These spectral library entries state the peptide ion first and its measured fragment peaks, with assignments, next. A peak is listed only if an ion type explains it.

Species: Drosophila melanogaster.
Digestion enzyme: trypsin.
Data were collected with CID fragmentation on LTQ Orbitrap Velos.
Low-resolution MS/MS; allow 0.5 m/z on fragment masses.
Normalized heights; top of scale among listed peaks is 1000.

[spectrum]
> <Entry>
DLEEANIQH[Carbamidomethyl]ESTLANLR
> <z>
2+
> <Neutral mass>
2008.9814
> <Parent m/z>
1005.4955
# m/z  intensity  ion
473.37  117  y4
487.35  77  b4
540.37  94  b5-H2O or y9-H2O^2+
568.40  110  y5-H2O
586.41  125  y5
687.40  137  y6
762.68  344  y13^2+
768.35  123  b7-NH3
774.51  620  y7
775.50  220  y7 isotope
785.49  306  b7
885.51  145  y8-H2O
891.71  123  y15^2+
896.45  106  b8-NH3
897.45  76  b8-NH3 isotope
903.50  742  y8
904.55  235  y8 isotope
948.27  364  y16^2+
1097.58  1000  y9
1098.67  561  y9 isotope
1107.55  150  b9
1207.63  147  y10-H2O
1208.61  280  y10-NH3 or a10
1225.62  910  y10
1226.68  483  y10 isotope
1236.58  231  b10
1237.57  79  b10 isotope
1338.73  224  y11
1339.80  189  y11 isotope
1452.86  192  y12
1453.85  92  y12 isotope
1537.73  86  b13
Est. probability: 90%